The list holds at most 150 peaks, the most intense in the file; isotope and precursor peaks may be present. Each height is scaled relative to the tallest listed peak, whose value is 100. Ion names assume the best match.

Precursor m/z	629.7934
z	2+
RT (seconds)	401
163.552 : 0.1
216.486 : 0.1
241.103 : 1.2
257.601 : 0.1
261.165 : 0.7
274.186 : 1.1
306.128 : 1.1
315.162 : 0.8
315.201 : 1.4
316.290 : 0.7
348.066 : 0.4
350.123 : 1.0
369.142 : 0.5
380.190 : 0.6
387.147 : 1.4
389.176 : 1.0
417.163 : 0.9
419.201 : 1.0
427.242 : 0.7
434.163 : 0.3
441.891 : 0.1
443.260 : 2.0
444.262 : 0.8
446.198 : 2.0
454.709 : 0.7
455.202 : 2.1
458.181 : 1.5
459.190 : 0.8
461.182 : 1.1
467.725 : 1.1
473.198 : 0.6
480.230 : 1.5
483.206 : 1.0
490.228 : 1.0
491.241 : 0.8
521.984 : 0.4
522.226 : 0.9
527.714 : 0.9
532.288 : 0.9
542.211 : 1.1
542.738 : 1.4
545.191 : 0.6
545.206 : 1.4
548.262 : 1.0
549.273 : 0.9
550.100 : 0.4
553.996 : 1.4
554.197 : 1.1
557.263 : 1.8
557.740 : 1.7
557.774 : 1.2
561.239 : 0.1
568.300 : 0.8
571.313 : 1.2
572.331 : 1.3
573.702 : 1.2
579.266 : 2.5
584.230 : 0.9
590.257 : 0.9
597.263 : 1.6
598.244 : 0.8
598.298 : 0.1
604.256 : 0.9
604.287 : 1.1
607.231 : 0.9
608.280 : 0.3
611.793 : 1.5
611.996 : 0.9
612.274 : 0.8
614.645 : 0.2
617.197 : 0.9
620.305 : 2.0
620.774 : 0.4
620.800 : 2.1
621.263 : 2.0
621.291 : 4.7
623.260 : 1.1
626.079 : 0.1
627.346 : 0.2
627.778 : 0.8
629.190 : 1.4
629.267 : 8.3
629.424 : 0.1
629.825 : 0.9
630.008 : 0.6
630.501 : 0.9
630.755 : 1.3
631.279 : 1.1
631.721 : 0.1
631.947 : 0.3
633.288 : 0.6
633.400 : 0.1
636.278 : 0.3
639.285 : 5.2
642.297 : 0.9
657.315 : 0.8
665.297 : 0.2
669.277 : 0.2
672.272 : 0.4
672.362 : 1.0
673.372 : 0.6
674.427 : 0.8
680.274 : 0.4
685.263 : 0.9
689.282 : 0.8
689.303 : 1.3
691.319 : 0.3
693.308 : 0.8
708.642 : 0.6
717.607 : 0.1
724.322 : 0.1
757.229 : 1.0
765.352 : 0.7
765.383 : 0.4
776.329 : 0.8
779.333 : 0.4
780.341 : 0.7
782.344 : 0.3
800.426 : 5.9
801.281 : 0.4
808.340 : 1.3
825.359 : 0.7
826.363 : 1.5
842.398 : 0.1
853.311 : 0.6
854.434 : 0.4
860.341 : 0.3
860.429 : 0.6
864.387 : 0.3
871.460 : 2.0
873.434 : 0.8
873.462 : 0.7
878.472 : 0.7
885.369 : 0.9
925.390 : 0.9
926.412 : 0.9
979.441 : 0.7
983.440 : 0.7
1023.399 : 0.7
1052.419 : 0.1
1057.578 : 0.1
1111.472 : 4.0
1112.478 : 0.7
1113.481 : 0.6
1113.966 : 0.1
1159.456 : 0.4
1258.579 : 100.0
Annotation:
y5 620.305
y7 864.387
y9^2 579.266
b5 639.285
b6 825.359
b7 926.412
b8 983.440
y3-18 315.162
b5-18 621.263
b6-17 808.340
b7-18^2 454.709
b7-17^2 455.202
b8-18^2 483.206
prec-18^2 620.800
prec-17^2 621.291
prec 1258.579
Potential peptides:
  THREDWTGEK (confidence 0.60)
Neutral mass: 1257.572 Da

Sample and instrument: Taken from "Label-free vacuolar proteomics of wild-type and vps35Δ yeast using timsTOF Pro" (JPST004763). The sample is from Saccharomyces cerevisiae. Digestion of the proteins employed trypsin. Mass spectrometer: timsTOF Pro.